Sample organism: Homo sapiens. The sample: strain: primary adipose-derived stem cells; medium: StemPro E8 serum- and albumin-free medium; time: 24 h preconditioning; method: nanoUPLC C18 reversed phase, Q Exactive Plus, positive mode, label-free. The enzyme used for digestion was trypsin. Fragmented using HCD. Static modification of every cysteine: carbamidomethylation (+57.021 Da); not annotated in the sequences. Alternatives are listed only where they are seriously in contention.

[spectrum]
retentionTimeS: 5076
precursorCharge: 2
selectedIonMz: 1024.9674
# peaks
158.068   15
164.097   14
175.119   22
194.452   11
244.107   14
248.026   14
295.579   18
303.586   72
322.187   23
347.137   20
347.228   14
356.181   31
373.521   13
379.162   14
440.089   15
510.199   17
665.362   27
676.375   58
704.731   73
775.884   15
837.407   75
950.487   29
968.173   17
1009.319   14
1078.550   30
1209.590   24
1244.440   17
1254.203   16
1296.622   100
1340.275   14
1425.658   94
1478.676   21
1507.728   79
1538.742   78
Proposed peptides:
* MSQYLESMQIGDTIEFR at M+1 90%
Monoisotopic mass: 2046.9391 Da; Bond coverage: 11 of 16; Protein: NADH-cytochrome b5 reductase 3 (CYB5R3, P00387)
Fragment matches:
  175.119 y1
  322.187 y2
  665.362 y5
  837.407 y7
  950.487 y8
  1078.550 y9
  1209.590 y10
  1296.622 y11
  1425.658 y12
  1538.742 y13
  347.137 b3
  510.199 b4
  379.162 int(SQY)